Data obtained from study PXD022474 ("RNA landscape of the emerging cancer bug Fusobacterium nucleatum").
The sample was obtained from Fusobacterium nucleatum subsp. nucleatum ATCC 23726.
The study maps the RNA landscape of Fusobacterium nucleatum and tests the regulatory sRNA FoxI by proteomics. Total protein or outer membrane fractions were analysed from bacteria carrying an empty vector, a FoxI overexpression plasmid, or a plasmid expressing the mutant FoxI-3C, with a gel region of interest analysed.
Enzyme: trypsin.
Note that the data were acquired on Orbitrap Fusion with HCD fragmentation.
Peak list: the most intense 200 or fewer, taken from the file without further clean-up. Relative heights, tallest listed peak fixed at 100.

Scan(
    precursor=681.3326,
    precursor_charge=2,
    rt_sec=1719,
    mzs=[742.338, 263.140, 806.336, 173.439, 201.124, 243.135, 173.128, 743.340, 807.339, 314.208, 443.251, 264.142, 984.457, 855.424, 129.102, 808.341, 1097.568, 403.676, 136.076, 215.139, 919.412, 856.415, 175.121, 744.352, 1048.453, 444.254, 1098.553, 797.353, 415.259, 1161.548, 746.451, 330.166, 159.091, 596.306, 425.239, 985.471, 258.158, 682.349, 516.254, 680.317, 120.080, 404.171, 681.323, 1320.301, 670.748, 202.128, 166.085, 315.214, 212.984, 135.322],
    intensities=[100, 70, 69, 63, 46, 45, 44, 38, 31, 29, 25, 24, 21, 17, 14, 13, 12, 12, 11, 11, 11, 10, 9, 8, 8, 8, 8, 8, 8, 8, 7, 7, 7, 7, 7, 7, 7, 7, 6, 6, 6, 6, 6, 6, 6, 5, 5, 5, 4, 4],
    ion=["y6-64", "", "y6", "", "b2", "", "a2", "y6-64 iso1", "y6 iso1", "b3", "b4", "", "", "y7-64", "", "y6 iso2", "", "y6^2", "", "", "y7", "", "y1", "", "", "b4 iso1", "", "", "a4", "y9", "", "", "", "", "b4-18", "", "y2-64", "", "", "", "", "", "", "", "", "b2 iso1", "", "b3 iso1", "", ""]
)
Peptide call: SILEIPEEEM[Oxidation]R [very high]
Monoisotopic mass: 1360.6544 Da
Share of listed intensity explained: 54%
Cleavages seen: 5 of 10
Observed mass: 1360.651 Da
Order not shown by the fragments: S1-I2, P6-M10